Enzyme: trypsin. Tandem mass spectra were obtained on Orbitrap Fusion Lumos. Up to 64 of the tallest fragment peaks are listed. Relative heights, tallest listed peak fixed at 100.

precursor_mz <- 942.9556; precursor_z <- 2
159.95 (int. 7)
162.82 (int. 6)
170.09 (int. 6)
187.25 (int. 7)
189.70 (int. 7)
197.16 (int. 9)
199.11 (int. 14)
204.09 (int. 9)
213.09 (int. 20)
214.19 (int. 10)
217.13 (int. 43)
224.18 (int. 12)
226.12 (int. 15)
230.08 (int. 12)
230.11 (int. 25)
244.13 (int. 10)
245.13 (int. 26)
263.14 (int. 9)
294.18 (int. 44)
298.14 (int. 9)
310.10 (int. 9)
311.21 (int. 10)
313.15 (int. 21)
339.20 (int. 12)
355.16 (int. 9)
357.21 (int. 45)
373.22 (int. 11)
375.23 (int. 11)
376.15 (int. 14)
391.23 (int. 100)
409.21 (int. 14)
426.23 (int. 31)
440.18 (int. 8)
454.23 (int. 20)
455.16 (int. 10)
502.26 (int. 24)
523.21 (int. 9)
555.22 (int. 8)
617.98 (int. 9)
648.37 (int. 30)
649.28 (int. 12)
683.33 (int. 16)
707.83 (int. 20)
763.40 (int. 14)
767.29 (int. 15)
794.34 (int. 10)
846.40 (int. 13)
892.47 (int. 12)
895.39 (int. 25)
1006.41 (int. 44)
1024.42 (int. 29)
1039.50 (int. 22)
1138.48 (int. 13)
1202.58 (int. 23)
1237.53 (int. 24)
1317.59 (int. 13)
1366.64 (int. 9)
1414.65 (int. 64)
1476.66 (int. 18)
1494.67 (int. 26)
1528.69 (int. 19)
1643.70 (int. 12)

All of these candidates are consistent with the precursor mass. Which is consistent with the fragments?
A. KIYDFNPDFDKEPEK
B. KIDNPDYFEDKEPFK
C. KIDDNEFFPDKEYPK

The answer is B.

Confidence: 0.99
Ions assigned:
213.09  internal PD
214.19  a2
217.13  internal PF-CO
224.18  b2-H2O
230.08  internal DN
244.13  internal DK
245.13  internal PF
294.18  y2
339.20  b3-H2O
357.21  b3
373.22  y3-H2O
376.15  internal PDY
391.23  y3
440.18  internal YFE
454.23  b4-NH3
502.26  y4-H2O
523.21  internal PDYF
648.37  y5
683.33  b6
707.83  y11²⁺
763.40  y6
767.29  internal PDYFED
846.40  b7
1039.50  y8
1202.58  y9
1237.53  b10
1317.59  y10
1414.65  y11
1476.66  b12-H2O
1494.67  b12
1528.69  y12
1643.70  y13